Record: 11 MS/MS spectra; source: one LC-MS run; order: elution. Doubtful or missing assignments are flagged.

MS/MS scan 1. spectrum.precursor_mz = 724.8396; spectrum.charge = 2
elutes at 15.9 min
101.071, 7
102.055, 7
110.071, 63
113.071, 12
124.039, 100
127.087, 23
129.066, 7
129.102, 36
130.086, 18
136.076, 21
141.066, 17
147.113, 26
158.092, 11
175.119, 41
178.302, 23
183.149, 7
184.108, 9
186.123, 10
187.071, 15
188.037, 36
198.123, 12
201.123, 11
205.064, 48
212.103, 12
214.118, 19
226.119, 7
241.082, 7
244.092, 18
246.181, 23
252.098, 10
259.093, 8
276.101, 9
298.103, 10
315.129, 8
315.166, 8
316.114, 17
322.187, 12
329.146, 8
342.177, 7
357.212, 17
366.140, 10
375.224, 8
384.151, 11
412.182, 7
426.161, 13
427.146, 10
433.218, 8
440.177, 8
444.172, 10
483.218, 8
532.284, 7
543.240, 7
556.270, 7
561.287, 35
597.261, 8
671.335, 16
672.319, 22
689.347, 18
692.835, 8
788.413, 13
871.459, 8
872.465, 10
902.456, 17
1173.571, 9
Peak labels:
y1 +K 147.113
y2 +V 246.181
y3 +E 375.224
y5 +GE 561.287
y6 +Q 689.347
y7 +V 788.413
y8 +N 902.456
y11 +GDV 1173.571
b2 +GM(+15.99) 205.064
b3 +A 276.101
y1-H2O 129.102
y1-NH3 130.086
y3-H2O 357.212
y6-H2O 671.335
y6-NH3 672.319
b2-CH4SO 141.066
b3-CH4SO 212.103
b5-CH4SO 384.151
b6-CH4SO 483.218
b7-CH4SO 597.261
precursor-CH4SO++ 692.835
int. AGD 244.092
int. GEE-H2O 298.103
int. QGE 315.129
int. GEE 316.114
int. DVN 329.146
int. NVQ 342.177
int. QGEE 444.172
Imm-Q 101.071
Imm-E 102.055
Best candidate: GM(+15.99)AGDVNVQGEEVK
Assignment confidence: firm
Runners-up: none

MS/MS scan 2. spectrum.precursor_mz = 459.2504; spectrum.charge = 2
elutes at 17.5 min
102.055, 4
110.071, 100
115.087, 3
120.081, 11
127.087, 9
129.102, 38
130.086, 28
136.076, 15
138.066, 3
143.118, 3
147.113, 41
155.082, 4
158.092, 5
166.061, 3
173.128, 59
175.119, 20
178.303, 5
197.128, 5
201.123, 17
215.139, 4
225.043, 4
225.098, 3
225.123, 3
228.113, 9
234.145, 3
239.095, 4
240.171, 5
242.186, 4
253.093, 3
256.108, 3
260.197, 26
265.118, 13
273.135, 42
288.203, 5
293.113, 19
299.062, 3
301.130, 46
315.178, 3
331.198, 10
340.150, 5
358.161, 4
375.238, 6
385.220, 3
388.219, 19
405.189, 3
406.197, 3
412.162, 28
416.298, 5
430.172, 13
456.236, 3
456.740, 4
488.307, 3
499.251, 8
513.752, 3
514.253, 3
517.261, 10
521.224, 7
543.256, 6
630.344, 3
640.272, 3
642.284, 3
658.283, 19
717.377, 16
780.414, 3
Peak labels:
y1 +K 147.113
y2 +S 234.145
y3 +P 331.198
y4 +G 388.219
y5 +E 517.261
y6 +I 630.344
y7 +S 717.377
b2 +SL 201.123
y1-H2O 129.102
y1-NH3 130.086
y5-H2O 499.251
a2 173.128
Imm-E 102.055
Best candidate: SLSIEGPSK
Assignment confidence: firm
Runners-up: none

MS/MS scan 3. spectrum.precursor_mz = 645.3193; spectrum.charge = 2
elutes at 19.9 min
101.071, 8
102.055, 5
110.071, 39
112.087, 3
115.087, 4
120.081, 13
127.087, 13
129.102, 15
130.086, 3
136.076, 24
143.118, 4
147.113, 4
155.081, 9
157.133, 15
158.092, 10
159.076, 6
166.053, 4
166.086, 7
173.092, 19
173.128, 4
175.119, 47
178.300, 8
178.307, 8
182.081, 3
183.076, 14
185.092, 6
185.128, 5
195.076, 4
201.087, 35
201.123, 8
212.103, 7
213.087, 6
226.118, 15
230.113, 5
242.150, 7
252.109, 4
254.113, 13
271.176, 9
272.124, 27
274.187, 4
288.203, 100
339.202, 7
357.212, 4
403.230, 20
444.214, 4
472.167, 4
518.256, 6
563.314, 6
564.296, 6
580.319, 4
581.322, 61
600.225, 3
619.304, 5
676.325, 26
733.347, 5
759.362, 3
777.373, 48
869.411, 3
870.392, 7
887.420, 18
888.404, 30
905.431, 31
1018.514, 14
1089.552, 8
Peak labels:
y1 +R 175.119
y2 +L 288.203
y3 +D 403.230
y4 +D 518.256
y5 +T 619.304
y6 +G 676.325
y7 +T 777.373
y8 +Q 905.431
y9 +I 1018.514
y10 +A 1089.552
b2 +EA 201.087
b3 +A 272.124
y1-NH3 158.092
y2-NH3 271.176
y7-H2O 759.362
y8-NH3 888.404
y8-H2O++ 444.214
b2-H2O 183.076
b3-H2O 254.113
a1 102.055
a2 173.092
int. AI-CO 157.133
int. TG 159.076
int. AI 185.128
int. QT-H2O 212.103
int. QT 230.113
int. IQ 242.150
Imm-Q 101.071
Imm-R-NH3 112.087
Best candidate: EAAIQTGTDDLR
Assignment confidence: firm
Runners-up: none
Species: Scylla paramamosain

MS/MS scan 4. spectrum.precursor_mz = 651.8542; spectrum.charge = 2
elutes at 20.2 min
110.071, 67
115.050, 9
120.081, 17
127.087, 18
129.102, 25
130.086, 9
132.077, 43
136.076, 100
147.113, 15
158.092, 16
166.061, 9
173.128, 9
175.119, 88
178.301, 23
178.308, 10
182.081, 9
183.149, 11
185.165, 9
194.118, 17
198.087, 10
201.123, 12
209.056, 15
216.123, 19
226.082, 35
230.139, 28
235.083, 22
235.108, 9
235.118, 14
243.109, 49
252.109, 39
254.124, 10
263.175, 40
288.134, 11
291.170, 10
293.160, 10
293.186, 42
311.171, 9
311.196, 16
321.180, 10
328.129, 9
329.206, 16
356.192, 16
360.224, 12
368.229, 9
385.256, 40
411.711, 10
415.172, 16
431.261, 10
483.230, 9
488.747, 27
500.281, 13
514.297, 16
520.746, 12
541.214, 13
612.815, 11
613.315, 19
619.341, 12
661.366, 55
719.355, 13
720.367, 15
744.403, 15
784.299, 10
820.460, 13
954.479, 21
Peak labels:
y1 +K 147.113
y3 +NV 360.224
y4 +A 431.261
y6 +ST 619.341
b2 +NQ 243.109
b3 +L 356.192
y1-H2O 129.102
y1-NH3 130.086
y5-H2O 514.297
b2-NH3 226.082
Best candidate: NQLQSLSTANVK
Assignment confidence: fair
Runners-up: none

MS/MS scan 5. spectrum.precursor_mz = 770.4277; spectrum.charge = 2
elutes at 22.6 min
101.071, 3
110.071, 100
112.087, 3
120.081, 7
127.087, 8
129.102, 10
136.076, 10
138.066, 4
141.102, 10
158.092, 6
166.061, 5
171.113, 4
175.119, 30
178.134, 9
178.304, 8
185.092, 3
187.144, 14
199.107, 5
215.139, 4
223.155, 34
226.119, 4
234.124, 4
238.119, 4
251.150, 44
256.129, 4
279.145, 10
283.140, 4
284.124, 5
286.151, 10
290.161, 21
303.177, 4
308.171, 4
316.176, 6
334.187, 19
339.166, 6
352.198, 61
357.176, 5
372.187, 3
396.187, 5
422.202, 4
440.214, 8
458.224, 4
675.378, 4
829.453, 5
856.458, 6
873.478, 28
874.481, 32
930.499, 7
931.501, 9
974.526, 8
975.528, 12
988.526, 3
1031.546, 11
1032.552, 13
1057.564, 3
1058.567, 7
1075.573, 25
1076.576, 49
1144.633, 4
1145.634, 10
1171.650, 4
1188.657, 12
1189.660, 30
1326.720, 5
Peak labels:
y1 +R 175.119
y2 +Q 303.177
y6 675.378
y8 +PT 873.478
y9 +T 974.526
y10 +T 1075.573
y11 +L 1188.657
b2 +TI 215.139
b3 +H 352.198
y1-NH3 158.092
y2-NH3 286.151
y8-NH3 856.458
y10-H2O 1057.564
b3-H2O 334.187
a2 187.144
int. TP-CO 171.113
int. TP 199.107
int. IH-CO 223.155
int. PTG-H2O 238.119
int. IH 251.150
int. PTG 256.129
int. TPTG 357.176
int. PTGTT 458.224
Imm-Q 101.071
Imm-H 110.071
Imm-R-NH3 112.087
Best candidate: TIHLTTPTGTTIQR
Assignment confidence: firm
Runners-up: none
Species: Scylla paramamosain

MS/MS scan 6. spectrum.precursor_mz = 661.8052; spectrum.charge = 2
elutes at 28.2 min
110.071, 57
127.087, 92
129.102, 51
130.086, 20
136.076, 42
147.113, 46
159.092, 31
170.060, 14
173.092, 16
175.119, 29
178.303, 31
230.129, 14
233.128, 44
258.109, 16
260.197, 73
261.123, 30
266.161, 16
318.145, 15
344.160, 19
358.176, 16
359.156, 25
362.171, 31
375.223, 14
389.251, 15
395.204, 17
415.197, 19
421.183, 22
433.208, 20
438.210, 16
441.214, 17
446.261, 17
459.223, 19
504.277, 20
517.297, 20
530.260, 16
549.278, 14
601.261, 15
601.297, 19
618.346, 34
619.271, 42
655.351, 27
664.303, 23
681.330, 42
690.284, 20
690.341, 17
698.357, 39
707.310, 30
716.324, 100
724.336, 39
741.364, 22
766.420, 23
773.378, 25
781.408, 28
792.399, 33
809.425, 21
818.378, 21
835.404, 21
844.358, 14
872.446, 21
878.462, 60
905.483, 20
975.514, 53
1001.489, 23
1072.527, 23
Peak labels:
y1 +R 175.119
y3 +IT 389.251
y4 +D 504.277
y6 +AD 690.341
y5-H2O 601.297
y7-CH4SO 773.378
y8-CH4SO 872.446
y9-CH4SO 1001.489
y10-CH4SO 1072.527
a2 230.129
Imm-W 159.092
Best candidate: WAEVM(+15.99)ADDITR
Assignment confidence: tentative
Runners-up: none

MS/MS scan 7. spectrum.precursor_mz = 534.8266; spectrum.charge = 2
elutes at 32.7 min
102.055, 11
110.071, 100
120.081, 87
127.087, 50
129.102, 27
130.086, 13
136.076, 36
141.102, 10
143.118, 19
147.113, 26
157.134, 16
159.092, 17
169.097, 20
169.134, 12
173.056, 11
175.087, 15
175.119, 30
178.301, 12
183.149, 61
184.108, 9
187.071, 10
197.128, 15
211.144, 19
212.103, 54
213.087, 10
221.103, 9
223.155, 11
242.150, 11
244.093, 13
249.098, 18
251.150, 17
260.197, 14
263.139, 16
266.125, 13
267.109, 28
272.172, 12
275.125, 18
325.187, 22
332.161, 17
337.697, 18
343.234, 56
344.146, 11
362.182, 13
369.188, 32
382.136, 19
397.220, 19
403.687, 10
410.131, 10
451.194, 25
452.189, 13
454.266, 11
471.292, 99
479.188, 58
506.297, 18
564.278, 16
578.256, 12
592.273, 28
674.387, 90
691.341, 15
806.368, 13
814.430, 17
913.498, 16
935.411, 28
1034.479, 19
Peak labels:
y1 +K 147.113
y3 +PV 343.234
y4 +Y 506.297
y6 +PA 674.387
y6++ 337.697
y1-H2O 129.102
y1-NH3 130.086
a2 157.134
Imm-Y 136.076
Best candidate: LAPLPAYPVK
Assignment confidence: fair
Runners-up: none

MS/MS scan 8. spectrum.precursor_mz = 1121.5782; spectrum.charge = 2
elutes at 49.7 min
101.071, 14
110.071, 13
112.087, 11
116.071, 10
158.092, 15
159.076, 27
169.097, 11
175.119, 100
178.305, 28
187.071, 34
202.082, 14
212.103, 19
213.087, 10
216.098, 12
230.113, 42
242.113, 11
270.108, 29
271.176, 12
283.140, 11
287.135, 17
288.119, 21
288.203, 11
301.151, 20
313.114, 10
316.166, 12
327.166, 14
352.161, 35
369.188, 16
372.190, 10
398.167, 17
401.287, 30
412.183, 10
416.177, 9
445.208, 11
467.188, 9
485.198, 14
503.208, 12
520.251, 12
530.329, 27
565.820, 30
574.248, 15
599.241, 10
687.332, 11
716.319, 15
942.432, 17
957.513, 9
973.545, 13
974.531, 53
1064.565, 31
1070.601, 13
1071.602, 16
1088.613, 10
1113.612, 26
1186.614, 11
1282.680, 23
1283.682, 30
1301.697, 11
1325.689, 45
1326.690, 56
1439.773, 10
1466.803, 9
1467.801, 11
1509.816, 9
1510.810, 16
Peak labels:
y1 +R 175.119
y2 +I 288.203
y3 +L 401.287
y4 +E 530.329
y8 974.531
b2 +DA 187.071
b3 +T 288.119
b4 +Q 416.177
b5 +S 503.208
b7 +NV 716.319
y1-NH3 158.092
y2-NH3 271.176
y9-NH3 1113.612
y11-NH3 1325.689
y13-NH3 1509.816
b3-H2O 270.108
b4-H2O 398.167
b5-H2O 485.198
b6-H2O 599.241
a2 159.076
int. PA 169.097
int. SN 202.082
int. TQ-H2O 212.103
int. PD 213.087
int. QS 216.098
int. TQ 230.113
int. ATQ-H2O 283.140
int. ATQ 301.151
int. PAF 316.166
int. PDR 369.188
int. SNVA 372.190
int. PAFQ(+0.98) 445.208
int. PAFQ(+0.98)E 574.248
int. PAFQ(+0.98)EL 687.332
Imm-Q 101.071
Imm-R-NH3 112.087
y11-NH3 13C 1326.690
y13-NH3 13C 1510.810
Best candidate: DATQSNVAIPDRPAFQ(+0.98)ELIR
Assignment confidence: good
Runners-up: none

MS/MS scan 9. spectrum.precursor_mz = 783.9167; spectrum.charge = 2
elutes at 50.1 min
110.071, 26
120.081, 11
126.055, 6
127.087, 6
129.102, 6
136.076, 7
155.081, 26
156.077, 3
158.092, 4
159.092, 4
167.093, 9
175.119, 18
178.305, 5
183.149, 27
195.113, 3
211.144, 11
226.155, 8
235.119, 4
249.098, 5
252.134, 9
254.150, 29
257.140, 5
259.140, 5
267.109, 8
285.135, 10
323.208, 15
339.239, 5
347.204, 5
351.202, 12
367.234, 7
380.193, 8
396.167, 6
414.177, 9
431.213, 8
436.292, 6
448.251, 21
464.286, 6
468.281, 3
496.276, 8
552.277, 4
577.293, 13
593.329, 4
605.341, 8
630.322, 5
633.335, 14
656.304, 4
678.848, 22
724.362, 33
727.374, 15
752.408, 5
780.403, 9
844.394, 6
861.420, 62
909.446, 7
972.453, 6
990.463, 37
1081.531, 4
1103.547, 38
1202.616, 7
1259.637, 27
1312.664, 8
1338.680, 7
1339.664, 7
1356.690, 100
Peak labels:
y1 +R 175.119
y3 +AT 347.204
y4 +T 448.251
y5 +E 577.293
y6 +F 724.362
y7 +H 861.420
y7++ 431.213
y8 +E 990.463
y9 +L 1103.547
y9++ 552.277
y10 +V 1202.616
y11 +G 1259.637
y11++ 630.322
y12 +P 1356.690
y12++ 678.848
y13++ +P 727.374
b2 +LP 211.144
b5 +PGV 464.286
y1-NH3 158.092
y2-NH3 259.140
y7-NH3 844.394
y8-H2O 972.453
y12-H2O 1338.680
y12-NH3 1339.664
a2 183.149
a5 436.292
int. PG-CO 127.087
int. PG 155.081
int. PP 195.113
int. EH-H2O 249.098
int. PPG 252.134
int. PGV 254.150
int. HF-CO 257.140
int. EH 267.109
int. HF 285.135
int. PPGV 351.202
int. PGVL 367.234
int. LEH 380.193
int. EHF-H2O 396.167
int. EHF 414.177
int. PGVLE 496.276
int. PPGVLE 593.329
int. PGVLEH 633.335
Imm-H 110.071
Imm-F 120.081
Best candidate: LPPGVLEHFETATR
Assignment confidence: firm
Runners-up: none

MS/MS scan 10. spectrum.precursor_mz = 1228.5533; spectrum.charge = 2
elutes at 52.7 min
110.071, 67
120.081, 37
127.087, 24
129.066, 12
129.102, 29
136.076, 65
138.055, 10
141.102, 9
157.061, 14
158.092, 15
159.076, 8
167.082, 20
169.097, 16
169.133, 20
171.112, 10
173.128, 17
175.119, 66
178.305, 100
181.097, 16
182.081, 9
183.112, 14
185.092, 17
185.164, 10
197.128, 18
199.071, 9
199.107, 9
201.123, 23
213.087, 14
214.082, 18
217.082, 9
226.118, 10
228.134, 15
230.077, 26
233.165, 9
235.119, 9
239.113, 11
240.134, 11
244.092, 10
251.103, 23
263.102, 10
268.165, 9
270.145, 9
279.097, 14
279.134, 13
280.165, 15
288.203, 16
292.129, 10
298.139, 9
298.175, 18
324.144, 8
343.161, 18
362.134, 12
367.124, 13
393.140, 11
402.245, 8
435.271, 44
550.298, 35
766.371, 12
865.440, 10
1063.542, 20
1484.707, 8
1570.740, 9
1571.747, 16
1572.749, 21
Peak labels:
y1 +R 175.119
y2 +L 288.203
y3 +F 435.271
y4 +D 550.298
y6 +TD 766.371
y7 +V 865.440
y9 +PT 1063.542
b2 +IN 228.134
b3 +D 343.161
y1-NH3 158.092
y14-CH4SO 1570.740
int. PTV-H2O 280.165
int. PTV 298.175
int. NDY 393.140
Imm-F 120.081
Imm-Y 136.076
y14-CH4SO 13C 1571.747
y14-CH4SO 13C2 1572.749
Best candidate: INDYDTVSSSM(+15.99)YPTVTDDFLR with an M+1 precursor
Assignment confidence: good
Runners-up: none
Species: Scylla paramamosain

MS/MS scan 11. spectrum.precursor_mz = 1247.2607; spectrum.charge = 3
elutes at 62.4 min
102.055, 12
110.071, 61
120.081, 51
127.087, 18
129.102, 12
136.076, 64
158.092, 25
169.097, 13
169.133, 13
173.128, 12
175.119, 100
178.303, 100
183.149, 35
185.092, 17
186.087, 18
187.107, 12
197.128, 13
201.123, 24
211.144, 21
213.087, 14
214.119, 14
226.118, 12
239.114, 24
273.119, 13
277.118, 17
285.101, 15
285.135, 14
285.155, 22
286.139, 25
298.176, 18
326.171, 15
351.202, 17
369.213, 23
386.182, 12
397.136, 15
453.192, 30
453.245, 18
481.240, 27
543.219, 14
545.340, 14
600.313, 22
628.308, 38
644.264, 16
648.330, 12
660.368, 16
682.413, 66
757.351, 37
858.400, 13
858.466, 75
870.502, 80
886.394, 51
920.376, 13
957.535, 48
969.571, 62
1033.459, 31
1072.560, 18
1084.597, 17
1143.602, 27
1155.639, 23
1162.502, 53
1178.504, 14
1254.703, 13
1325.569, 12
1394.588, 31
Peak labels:
y1 +R 175.119
b4 481.240
b5 +F 628.308
b6 +E 757.351
b7 +E 886.394
b8 +F 1033.459
b9 +E 1162.502
b10 +Y 1325.569
y1-NH3 158.092
y2-NH3 273.119
b3-H2O 326.171
b11-H2O 1394.588
a4 453.245
a5 600.313
a7 858.400
int. VN(+0.98)A 286.139
int. PIS 298.176
int. PISA 369.213
int. THF 386.182
int. HFEE 543.219
Imm-E 102.055
Imm-H 110.071
Imm-F 120.081
Imm-Y 136.076
Best candidate: LETHFEEFEYSLVN(+0.98)AVDDTTEVADVPISAKVDR
Assignment confidence: fair
Runners-up: LETHFEEFEYSLVNAVDDTTEVADVPISAKVDR with an M+1 precursor - speculative
Either deamidation, or the instrument picked a heavier isotope.
Species: Scylla paramamosain

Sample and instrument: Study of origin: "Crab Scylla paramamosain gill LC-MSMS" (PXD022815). The sample is from Scylla paramamosain. Protease for the digest: trypsin. Instrument: Orbitrap Fusion Lumos, HCD.